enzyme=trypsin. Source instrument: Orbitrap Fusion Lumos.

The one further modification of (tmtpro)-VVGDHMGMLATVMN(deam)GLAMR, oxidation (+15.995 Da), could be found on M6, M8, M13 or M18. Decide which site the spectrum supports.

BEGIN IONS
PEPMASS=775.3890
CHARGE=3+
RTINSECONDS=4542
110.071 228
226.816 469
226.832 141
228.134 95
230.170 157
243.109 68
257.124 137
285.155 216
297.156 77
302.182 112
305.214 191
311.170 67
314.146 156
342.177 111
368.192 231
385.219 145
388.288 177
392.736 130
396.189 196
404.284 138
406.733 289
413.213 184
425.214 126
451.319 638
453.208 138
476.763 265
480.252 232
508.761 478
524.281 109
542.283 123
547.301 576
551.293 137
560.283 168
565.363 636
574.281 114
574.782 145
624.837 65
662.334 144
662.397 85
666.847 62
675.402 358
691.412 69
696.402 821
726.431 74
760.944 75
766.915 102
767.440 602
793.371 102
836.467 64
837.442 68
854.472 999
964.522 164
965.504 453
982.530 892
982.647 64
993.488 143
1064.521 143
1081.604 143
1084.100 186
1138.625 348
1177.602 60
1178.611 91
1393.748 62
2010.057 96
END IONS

b6++ at 480.252 and b7++ at 508.761: consistent with M6, not with M8. A fit to b6++ at 480.252, b7++ at 508.761 and y10 at 1064.521 is obtained with M6 and not with M13. Placement on M6 fits b6++ at 480.252, b7++ at 508.761 and y5 at 547.301; placement on M18 does not. The modified site is M6, giving (tmtpro)-VVGDHM(ox)GMLATVMN(deam)GLAMR.

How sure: 98%
Fragment ions: 547.30 (y5), 662.33 (y6), 793.37 (y7), 993.49 (y9), 1064.52 (y10), 1177.60 (y11), 404.28 (b1), 675.40 (b4), 406.73 (b5++), 480.25 (b6++), 508.76 (b7++), 574.28 (b8++), 110.07 (Imm-H), 305.21 (intact tag), 574.78 (b8++ isotope)